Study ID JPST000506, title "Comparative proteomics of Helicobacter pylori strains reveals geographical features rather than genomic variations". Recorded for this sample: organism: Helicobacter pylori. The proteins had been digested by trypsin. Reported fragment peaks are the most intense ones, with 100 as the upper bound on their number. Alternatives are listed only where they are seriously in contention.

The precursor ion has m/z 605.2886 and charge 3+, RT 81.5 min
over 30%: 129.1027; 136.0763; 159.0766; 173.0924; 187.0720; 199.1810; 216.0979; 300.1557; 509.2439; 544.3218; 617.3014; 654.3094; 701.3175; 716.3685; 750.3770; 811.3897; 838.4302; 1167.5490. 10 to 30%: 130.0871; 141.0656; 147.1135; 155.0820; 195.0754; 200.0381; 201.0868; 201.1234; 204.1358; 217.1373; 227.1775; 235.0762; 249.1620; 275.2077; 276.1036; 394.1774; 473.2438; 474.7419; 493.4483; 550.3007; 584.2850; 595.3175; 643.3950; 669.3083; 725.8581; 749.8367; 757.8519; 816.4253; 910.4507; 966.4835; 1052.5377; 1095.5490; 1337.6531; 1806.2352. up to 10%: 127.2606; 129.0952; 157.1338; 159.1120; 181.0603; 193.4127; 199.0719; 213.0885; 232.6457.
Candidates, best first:
1. DALISM[Oxidation]QEVYEEDKK [very high, 99%]
PTMs: oxidation on M6
Formula: C77H124N18O30S
Monoisotopic mass: 1812.8451 Da
Precursor error: -0.6 ppm
Intensity explained: 41%
Precursor neutral mass: 1812.844 Da
Peak annotations: a2 159.08, y1-H2O 129.10, immonium Y 136.08, b2 187.07, y6 811.39, b3 300.16, y9 1167.55, y11++ 701.32, y1 147.11, y12++ 757.85, y2 275.21, y7 910.45, y1-NH3 130.09, y12-CH4SO++ 725.86, y9++ 584.29